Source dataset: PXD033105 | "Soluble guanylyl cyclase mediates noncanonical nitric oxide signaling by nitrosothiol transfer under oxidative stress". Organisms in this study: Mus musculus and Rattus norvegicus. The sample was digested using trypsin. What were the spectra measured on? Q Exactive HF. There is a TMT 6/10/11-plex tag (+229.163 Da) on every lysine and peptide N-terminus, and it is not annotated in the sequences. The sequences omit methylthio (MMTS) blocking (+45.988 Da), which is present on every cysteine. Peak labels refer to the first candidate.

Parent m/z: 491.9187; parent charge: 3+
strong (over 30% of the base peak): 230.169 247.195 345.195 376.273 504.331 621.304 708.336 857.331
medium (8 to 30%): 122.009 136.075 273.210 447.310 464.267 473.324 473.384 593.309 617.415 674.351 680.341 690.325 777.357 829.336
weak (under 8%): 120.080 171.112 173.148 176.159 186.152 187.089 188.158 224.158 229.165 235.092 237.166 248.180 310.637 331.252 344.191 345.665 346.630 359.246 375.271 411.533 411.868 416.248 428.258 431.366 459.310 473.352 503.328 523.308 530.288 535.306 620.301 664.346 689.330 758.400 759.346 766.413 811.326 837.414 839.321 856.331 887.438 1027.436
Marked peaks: y1 (376.27) | y2 (447.31) | y2++ (224.16) | y3 (504.33) | y4 (617.42) | y5 (766.41) | b1 (345.20) | b3 (621.30) | b4 (708.34) | b5 (857.33) | b7 (1027.44) | y1-NH3 (359.25) | b4-H2O (690.33) | b5-H2O (839.32) | a2 (464.27) | a3 (593.31) | a4 (680.34) | a5 (829.34) | int(LG) (171.11) | immonium F (120.08) | cleaved tag (230.17)
Peptide: DFESCLGAK (0.99)
Molecular formula: C58[13C]8H106N12[15N]2O19S2; Monoisotopic mass: 1472.7409 Da; Matched intensity: 70%; Bond coverage: 7 of 8; Observed mass: 1472.734 Da; Order not fixed by the main ion series: F2-E3